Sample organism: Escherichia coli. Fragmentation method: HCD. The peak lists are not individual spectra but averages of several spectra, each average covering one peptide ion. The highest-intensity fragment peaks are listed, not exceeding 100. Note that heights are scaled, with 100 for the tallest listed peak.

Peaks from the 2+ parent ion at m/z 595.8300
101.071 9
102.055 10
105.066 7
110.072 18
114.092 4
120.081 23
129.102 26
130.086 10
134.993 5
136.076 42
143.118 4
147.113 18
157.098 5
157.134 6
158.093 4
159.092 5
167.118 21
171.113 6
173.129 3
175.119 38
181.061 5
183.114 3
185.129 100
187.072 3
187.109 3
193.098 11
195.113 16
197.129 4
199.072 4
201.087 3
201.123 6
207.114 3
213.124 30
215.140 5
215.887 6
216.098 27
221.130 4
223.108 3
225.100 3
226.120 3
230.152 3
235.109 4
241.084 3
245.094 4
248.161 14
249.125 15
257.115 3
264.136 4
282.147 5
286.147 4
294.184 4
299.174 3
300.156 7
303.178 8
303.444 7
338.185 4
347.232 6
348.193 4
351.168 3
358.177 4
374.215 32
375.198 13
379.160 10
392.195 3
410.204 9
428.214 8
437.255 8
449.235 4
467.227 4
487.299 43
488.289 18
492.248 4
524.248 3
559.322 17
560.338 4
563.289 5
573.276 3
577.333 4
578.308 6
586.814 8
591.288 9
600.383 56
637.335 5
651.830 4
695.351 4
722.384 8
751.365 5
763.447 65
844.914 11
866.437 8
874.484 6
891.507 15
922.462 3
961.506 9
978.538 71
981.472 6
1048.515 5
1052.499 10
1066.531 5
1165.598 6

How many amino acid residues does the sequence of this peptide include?
Peptide length = 10 residues.

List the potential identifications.
1. [+42.0106]-GISQYIIAQR (confidence 99%)

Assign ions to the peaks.
175.119 -> y1 +R, 303.178 -> y2 +Q, 374.215 -> y3 +A, 487.299 -> y4 +I, 600.383 -> y5 +I, 763.447 -> y6 +Y, 891.507 -> y7 +Q, 978.538 -> y8 +S, 213.124 -> b2 +[+42.0106]-GI, 300.156 -> b3 +S, 428.214 -> b4 +Q, 158.093 -> y1-NH3, 874.484 -> y7-NH3, 961.506 -> y8-NH3, 195.113 -> b2-H2O, 282.147 -> b3-H2O, 410.204 -> b4-H2O, 185.129 -> a2, 173.129 -> internal IS-CO, 183.114 -> internal IS-H2O, 201.123 -> internal IS, 216.098 -> internal SQ, 379.160 -> internal SQY, 492.248 -> internal ISQY, 101.071 -> Q immonium, 136.076 -> Y immonium

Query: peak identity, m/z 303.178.
The peak at m/z 303.178 comes from y2, that is, the last 2 residues (QR), charge 1+.

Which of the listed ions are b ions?
b2, b3 and b4.

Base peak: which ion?
The peak at m/z 185.129 is the ion a2, which here means the first 2 residues (GI), charge 1+, minus CO.

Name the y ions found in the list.
y1, y2, y3, y4, y5, y6, y7 and y8.